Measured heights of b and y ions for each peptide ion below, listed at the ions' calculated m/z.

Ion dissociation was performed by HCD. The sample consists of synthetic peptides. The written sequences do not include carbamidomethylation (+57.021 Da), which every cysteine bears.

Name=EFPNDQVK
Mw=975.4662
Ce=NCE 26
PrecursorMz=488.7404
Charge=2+
|Peak m/z|RA|annotation|
|---|---|---|
|700.362|66|y6|
|603.310|13|y5|
|424.219|3|y7(2+)|
|374.240|2|y3|
|350.685|100|y6(2+)|
|277.118|6|b2|
|246.181|2|y2|
|147.113|6|y1|

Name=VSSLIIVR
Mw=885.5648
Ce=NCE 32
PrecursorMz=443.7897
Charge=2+
|Peak m/z|RA|annotation|
|---|---|---|
|787.504|100|y7|
|700.472|93|y6|
|613.440|24|y5|
|500.355|64|y4|
|387.271|38|y3|
|274.187|9|y2|
|274.140|2|b3|
|250.681|2|y4(2+)|
|187.108|22|b2|
|175.119|23|y1|

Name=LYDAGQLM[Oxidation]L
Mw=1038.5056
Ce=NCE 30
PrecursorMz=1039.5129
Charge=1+
|Peak m/z|RA|annotation|
|---|---|---|
|908.418|7|b8|
|761.383|35|b7|
|648.299|67|b6|
|577.301|14|y5|
|520.240|18|b5|
|463.219|28|b4|
|279.137|100|y2|
|277.155|18|b2|

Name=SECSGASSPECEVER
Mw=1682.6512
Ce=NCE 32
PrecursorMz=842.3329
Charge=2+
|Peak m/z|RA|annotation|
|---|---|---|
|1467.584|9|y13|
|1307.553|42|y12|
|1220.521|40|y11|
|1163.500|24|y10|
|1092.463|82|y9|
|1005.431|54|y8|
|918.399|100|y7|
|821.346|4|y6|
|766.267|3|b8|
|734.296|7|y13(2+)|
|692.303|15|y5|
|592.203|4|b6|
|532.273|5|y4|
|521.166|3|b5|
|464.145|2|b4|
|459.703|2|y7(2+)|
|403.230|14|y3|
|377.113|20|b3|
|304.162|12|y2|
|217.082|19|b2|
|175.119|15|y1|

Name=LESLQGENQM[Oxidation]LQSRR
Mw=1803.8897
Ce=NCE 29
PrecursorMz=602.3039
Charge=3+
|Peak m/z|RA|annotation|
|---|---|---|
|846.410|22|y14(2+)|
|781.889|100|y13(2+)|
|738.373|14|y12(2+)|
|681.831|38|y11(2+)|
|617.802|41|y10(2+)|
|589.291|3|y9(2+)|
|524.769|8|y8(2+)|
|330.166|12|b3|
|243.134|32|b2|
|175.119|6|y1|

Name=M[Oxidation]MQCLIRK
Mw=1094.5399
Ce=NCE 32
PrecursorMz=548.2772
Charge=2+
|Peak m/z|RA|annotation|
|---|---|---|
|948.512|25|y7|
|817.471|100|y6|
|689.413|85|y5|
|567.172|7|b4|
|529.382|20|y4|
|474.760|18|y7(2+)|
|416.298|19|y3|
|409.239|12|y6(2+)|
|407.142|19|b3|
|303.214|35|y2|
|279.083|24|b2|
|147.113|32|y1|

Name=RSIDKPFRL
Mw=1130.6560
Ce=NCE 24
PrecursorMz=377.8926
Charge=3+
|Peak m/z|RA|annotation|
|---|---|---|
|660.419|2|y5|
|600.346|28|b5|
|532.324|100|y4|
|472.251|72|b4|
|435.271|17|y3|
|357.224|19|b3|
|349.203|4|b6(2+)|
|330.713|9|y5(2+)|
|300.677|2|b5(2+)|
|266.666|61|y4(2+)|

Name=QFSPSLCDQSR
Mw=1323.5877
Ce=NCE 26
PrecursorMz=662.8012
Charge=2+
|Peak m/z|RA|annotation|
|---|---|---|
|1196.536|2|y10|
|1049.468|69|y9|
|962.436|96|y8|
|865.383|17|y7|
|778.351|16|y6|
|665.267|47|y5|
|525.238|38|y9(2+)|
|505.237|10|y4|
|481.722|100|y8(2+)|
|390.210|10|y3|
|363.166|26|b3|
|276.134|37|b2|
|262.151|6|y2|
|175.119|3|y1|

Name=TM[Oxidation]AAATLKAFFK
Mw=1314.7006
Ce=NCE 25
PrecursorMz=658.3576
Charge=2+
|Peak m/z|RA|annotation|
|---|---|---|
|1067.625|100|y10|
|996.588|43|y9|
|925.551|57|y8|
|854.513|43|y7|
|640.382|14|y5|
|607.834|29|y11(2+)|
|534.316|29|y10(2+)|
|512.287|14|y4|
|391.165|29|b4|
|320.127|43|b3|
|294.181|29|y2|
|249.090|71|b2|
|147.113|14|y1|

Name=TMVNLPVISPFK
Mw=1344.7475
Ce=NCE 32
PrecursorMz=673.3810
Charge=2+
|Peak m/z|RA|annotation|
|---|---|---|
|1113.667|25|y10|
|1014.598|31|y9|
|900.555|14|y8|
|787.471|100|y7|
|690.419|3|y6|
|591.350|12|y5|
|559.291|11|b5|
|478.266|32|y4|
|450.781|2|y8(2+)|
|446.207|12|b4|
|394.239|5|y7(2+)|
|391.234|33|y3|
|332.164|12|b3|
|294.181|4|y2|
|233.095|65|b2|
|147.113|4|y1|